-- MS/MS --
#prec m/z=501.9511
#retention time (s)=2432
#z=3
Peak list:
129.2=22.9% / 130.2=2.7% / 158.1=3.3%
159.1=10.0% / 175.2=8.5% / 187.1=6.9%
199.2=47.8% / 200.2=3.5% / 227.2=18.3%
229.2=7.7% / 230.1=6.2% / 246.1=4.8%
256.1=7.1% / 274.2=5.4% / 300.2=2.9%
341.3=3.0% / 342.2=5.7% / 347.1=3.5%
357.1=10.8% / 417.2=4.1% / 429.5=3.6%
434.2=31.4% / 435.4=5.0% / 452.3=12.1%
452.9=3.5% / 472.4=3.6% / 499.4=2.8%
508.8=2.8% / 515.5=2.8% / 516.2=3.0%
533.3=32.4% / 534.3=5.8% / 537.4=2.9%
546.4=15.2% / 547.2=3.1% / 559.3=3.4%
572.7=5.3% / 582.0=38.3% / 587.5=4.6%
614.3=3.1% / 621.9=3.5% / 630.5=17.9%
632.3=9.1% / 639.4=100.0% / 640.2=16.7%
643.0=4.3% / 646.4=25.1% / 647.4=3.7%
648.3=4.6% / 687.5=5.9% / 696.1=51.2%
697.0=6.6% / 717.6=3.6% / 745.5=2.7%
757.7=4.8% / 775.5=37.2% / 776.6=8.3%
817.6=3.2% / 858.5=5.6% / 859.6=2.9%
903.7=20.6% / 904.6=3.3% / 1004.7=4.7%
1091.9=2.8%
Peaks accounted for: y1 175.2, a2 199.2, b2 227.2, y2-17 229.2, b3 342.2, y4-17 417.2, y4 434.2, y4 M+1 435.4, y8^2 452.3, y5 533.3, y5 M+1 534.3, y10^2 546.4, y11^2 582.0, y12^2 639.4, y6 646.4, y6 M+1 647.4, y13^2 696.1, y7 775.5, y7 M+1 776.6, b8 858.5, b8 M+1 859.6, y8 903.7, y8 M+1 904.6, y9 1004.7
Ranked matches:
1) ILDASTKEIVSTAR (99%)
Modifications: none
Formula: C64H114N18O23
Calculated mass: 1502.8304 Da
Share of listed intensity explained: 69%
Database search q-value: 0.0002
Organism: Methylorubrum extorquens
Observed mass: 1502.831 Da
Stretches of unproven order: S11-A13

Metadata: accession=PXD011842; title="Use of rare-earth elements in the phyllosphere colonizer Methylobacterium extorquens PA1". The sample was taken from Methylorubrum extorquens PA1. Sample conditions: strain: PA1; material: bacterial cells. The proteins were cleaved with trypsin. Fragmentation by HCD; spectra measured on Orbitrap Fusion. MS2 resolution: low (0.5 m/z tolerance).